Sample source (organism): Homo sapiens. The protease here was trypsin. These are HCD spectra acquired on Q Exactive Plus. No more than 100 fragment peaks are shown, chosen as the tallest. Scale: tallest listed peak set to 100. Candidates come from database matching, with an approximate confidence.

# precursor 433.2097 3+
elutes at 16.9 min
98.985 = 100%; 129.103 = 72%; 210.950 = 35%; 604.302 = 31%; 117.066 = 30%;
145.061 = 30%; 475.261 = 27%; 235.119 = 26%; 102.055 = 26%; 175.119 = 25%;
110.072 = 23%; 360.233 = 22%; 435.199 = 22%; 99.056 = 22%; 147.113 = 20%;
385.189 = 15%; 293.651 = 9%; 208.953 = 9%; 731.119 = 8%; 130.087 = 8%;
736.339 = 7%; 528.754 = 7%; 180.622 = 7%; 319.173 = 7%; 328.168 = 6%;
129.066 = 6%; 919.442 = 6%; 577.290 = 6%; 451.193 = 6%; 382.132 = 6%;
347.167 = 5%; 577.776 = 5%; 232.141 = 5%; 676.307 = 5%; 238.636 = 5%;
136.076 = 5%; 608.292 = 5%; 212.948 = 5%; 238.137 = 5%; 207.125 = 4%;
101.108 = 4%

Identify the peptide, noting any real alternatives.
GSPHESVEDGRK
Confidence: 99%
Lower-ranked matches: none found

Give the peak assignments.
[(147.113, "y1"), (360.233, "y3"), (180.622, "y3^2"), (475.261, "y4"), (238.137, "y4^2"), (604.302, "y5"), (919.442, "y8"), (528.754, "y9^2"), (577.290, "y10^2"), (385.189, "y10^3"), (145.061, "b2"), (129.103, "y1-H2O"), (130.087, "y1-NH3"), (293.651, "y5-H2O^2"), (676.307, "b7-H2O"), (117.066, "a2"), (451.193, "internal-SPHE"), (101.108, "imm. K"), (102.055, "imm. E"), (110.072, "imm. H")]